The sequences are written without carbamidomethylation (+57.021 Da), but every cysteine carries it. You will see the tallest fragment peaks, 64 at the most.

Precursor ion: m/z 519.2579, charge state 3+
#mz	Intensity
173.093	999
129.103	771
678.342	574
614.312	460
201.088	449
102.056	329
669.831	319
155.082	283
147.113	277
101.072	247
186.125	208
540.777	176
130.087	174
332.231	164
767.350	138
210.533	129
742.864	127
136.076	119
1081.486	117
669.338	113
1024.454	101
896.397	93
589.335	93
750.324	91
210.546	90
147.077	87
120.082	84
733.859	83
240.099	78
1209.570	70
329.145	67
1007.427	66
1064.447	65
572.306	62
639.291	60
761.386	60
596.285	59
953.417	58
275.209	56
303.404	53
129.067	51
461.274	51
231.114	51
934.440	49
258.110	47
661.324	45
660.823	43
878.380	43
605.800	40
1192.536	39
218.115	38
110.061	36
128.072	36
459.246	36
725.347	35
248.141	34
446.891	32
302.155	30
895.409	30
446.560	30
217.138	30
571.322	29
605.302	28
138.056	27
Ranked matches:
1. AEQFYRGDQEGKK, probability 0.99
PTMs: none
Molecular formula: C67H102N20O23
Species: Drosophila melanogaster
Measured neutral mass: 1554.752 Da
What each peak is:
mz,ion
147.113,y1
275.209,y2
332.231,y3
461.274,y4
589.335,y5
761.386,y7
459.246,y8(2+)
540.777,y9(2+)
614.312,y10(2+)
678.342,y11(2+)
742.864,y12(2+)
201.088,b2
329.145,b3
129.103,y1-H2O
130.087,y1-NH3
571.322,y5-H2O
572.306,y5-NH3
605.302,y10-H2O(2+)
605.800,y10-NH3(2+)
669.338,y11-H2O(2+)
669.831,y11-NH3(2+)
733.859,y12-H2O(2+)
173.093,a2
186.125,internal GK
240.099,internal EQ-H2O
258.110,internal EQ
101.072,imm(Q)
102.056,imm(E)
120.082,imm(F)
136.076,imm(Y)

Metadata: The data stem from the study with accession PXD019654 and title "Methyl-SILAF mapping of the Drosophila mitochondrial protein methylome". In terms of species, the sample is from Drosophila melanogaster. Peptides were produced with trypsin as the protease. Fragmentation used: HCD.